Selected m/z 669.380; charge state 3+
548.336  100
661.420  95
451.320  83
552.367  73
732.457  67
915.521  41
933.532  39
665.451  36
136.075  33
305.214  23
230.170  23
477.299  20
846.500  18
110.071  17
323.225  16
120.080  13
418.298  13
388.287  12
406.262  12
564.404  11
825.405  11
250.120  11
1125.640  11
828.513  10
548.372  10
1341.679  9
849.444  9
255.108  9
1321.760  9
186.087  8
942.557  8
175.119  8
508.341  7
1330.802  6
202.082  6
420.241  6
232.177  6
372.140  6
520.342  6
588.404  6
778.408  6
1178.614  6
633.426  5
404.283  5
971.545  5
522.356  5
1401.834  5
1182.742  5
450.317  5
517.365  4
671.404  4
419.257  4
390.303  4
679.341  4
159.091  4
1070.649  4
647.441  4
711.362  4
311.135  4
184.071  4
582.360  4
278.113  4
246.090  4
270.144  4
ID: [+304.2071]-TAAIANSMNYLTK[+304.2071] (99%)
Matched intensity: 72% | Protein: UDP-glucose:glycoprotein glucosyltransferase 1 (Uggt1, Q6P5E4) | Protein's organism: Mus musculus | Neutral mass: 2005.118 Da
Peaks accounted for: 136.075 = immonium Y, 184.071 = internal NS-H2O, 186.087 = internal AN, 202.082 = internal NS, 246.090 = internal MN, 250.120 = internal NY-CO, 278.113 = internal NY, 305.214 = tag ion, 406.262 = b1, 451.320 = y1, 477.299 = b2, 520.342 = a3, 548.336 = b3, 552.367 = y2, 633.426 = a4, 647.441 = y3-H2O, 661.420 = b4, 665.451 = y3, 732.457 = b5, 828.513 = y4, 846.500 = b6, 915.521 = b7-H2O, 933.532 = b7, 942.557 = y5, 1178.614 = b9, 1341.679 = b10

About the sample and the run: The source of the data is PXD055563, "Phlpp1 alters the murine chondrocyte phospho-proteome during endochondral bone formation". Material from Mus musculus was analysed. The sample: material: chondrocytes; extract: total protein (unenriched); fraction: 05. The protease used was trypsin. Instrument used: Orbitrap Fusion Lumos.